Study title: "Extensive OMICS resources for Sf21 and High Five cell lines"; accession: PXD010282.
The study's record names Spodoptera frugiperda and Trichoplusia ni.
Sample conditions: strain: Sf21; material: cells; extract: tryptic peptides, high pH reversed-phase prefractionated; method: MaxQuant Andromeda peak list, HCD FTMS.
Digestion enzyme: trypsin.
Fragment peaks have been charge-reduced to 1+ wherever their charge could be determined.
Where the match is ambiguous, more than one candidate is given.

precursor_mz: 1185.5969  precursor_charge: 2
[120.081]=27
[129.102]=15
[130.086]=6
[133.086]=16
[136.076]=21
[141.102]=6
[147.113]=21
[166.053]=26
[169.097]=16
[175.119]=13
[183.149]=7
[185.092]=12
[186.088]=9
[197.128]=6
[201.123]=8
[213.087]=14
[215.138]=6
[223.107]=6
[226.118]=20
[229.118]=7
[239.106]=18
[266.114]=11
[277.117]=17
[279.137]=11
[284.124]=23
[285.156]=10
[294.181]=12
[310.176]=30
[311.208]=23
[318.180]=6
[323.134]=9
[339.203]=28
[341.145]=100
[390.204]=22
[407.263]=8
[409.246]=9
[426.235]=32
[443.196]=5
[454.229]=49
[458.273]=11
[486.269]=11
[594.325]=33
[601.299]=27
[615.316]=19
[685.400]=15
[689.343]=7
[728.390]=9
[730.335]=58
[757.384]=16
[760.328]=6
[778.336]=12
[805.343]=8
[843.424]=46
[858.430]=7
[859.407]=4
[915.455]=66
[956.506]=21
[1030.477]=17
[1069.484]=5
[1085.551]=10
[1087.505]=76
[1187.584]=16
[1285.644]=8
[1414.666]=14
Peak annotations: 147.113 y1 +K | 310.176 y2 +Y | 409.246 y3 +V | 594.325 y5 +GQ | 757.384 y6 +Y | 858.430 y7 +T | 915.455 y8 +G | 1030.477 y9 +N[+0.9840] | 1087.505 y10 +G | 1285.644 y12 +VV | 213.087 b2 +DP | 284.124 b3 +A | 341.145 b4 +G | 454.229 b5 +I | 601.299 b6 +F | 730.335 b7 +E | 843.424 b8 +L | 956.506 b9 +I | 1085.551 b10 +E | 129.102 y1-18 | 130.086 y1-17 | 1069.484 y10-18 | 266.114 b3-18 | 323.134 b4-18 | 185.092 a2 | 426.235 a5 | 141.102 internal-PA-28 | 169.097 internal-PA | 186.088 internal-GQ | 201.123 internal-EV-28 | 226.118 internal-PAG | 229.118 internal-EV | 277.117 internal-FE | 285.156 internal-GQV | 318.180 internal-GIF | 339.203 internal-PAGI | 390.204 internal-IFE | 486.269 internal-PAGIF | 615.316 internal-PAGIFE | 120.081 imm. F | 136.076 imm. Y
Hits:
1) DPAGIFELIEVVGN[+0.9840]GTYGQVYK (confident)
Modified residues: deamidation on N14
Calculated monoisotopic mass: 2369.1791 Da
Mass error: +0.1 ppm
Explained intensity: 78%
Observed mass: 2369.179 Da
Order not shown by the fragments: D1-P2, G18-Q19